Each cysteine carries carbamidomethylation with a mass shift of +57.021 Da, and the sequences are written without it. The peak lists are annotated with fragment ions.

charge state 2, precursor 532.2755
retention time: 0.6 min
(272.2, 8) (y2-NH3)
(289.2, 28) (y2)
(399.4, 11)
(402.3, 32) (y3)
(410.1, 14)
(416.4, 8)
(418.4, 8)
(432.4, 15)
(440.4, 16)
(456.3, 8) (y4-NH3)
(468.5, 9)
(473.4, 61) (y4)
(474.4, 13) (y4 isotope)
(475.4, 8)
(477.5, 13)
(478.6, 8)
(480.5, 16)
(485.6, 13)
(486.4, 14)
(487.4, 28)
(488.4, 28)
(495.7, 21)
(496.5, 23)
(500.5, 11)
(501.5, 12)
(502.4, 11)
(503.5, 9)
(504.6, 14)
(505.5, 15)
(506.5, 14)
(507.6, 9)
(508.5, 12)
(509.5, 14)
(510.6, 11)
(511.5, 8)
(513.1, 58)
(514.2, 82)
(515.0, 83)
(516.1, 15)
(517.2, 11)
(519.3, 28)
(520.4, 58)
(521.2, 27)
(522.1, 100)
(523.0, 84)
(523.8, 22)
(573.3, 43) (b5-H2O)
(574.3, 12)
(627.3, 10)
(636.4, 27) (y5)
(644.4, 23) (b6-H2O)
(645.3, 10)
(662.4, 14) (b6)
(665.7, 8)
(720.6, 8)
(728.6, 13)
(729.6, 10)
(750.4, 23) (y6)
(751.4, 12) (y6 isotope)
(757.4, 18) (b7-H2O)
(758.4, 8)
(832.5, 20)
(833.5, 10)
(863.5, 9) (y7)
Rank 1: EALNYAINR (prob. 0.99)
Chemical formula: C46H74N14O15
Precursor error: -8.8 ppm
Bond coverage: 6 of 8
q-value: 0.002
Order not fixed by the main ion series: E1-A2, N8-R9

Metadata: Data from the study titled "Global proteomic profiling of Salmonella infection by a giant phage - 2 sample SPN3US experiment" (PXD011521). Proteins were proteolysed with trypsin. Spectra from LTQ Orbitrap Velos. Low-resolution MS/MS; allow 0.5 m/z on fragment masses.